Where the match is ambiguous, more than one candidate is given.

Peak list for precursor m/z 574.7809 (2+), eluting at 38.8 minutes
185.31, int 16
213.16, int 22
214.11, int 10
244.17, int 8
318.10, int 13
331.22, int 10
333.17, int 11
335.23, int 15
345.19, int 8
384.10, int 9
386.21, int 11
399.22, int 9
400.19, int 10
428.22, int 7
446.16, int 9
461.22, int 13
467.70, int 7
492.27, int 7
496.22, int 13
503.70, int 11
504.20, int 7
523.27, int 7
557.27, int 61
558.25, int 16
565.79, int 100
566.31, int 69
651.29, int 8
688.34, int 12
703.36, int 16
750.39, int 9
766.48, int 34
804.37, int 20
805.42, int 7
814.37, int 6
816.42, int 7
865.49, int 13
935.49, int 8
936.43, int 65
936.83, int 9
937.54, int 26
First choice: AAAMTELQEGK (prob. 99%)
Modified residues: none
Theoretical neutral mass: 1147.5543 Da
Precursor mass error: -6.2 ppm
Intensity explained: 42%
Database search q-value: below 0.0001
Protein: Plus3 domain-containing protein (AB1Y20_003539, A0AB34J7F7)
Location: 359-369
Species: Prymnesium parvum
Stretches of unproven order: E6-L7, E9-K11
Fragment annotation:
214.11,b3
333.17,y3
345.19,b4
428.22,b5-H2O
446.16,b5
461.22,y4
503.70,y9²⁺
557.27,b6-H2O or y5-NH3
565.79,parent-H2O²⁺
688.34,b7
703.36,y6
804.37,y7
805.42,y7 13C
816.42,b8
935.49,y8

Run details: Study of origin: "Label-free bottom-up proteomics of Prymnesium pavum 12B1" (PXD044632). Sample from Prymnesium parvum. Sample details: strain: 12B1; material: lyophilized cell pellet; extract: tryptic peptides (urea/SDS lysate). Cleavage enzyme: trypsin. Fragmentation: CID; instrument: Orbitrap Fusion. Fragments were measured at unit resolution, so match them within 0.5 m/z.